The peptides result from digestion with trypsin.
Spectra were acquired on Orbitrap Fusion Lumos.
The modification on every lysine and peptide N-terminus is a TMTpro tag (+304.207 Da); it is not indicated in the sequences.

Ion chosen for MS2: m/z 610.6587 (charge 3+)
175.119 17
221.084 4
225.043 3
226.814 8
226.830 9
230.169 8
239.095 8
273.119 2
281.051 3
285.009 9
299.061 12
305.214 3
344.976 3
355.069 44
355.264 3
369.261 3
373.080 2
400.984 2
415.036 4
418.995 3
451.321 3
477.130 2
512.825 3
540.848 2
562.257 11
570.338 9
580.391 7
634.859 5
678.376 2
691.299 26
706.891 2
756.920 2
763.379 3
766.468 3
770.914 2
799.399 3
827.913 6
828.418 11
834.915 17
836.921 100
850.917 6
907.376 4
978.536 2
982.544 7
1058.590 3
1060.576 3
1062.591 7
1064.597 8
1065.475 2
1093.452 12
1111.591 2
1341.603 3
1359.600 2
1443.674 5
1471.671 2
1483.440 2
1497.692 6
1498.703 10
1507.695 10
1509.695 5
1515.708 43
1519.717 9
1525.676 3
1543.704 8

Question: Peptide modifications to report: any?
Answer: Yes - deamidation on Q5.

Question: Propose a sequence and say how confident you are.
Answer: KWTDQ[Deamidated]SGQDR 99%

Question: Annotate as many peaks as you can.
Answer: 175.119 [y1] | 273.119 [y2-NH3] | 305.214 [whole tag] | 369.261 [b1(2+)] | 512.825 [b3(2+)] | 562.257 [y5] | 570.338 [b4(2+)] | 634.859 [b5(2+)] | 678.376 [b6(2+)] | 691.299 [y6] | 706.891 [b7(2+)] | 770.914 [b8(2+)] | 907.376 [y8] | 1093.452 [y9]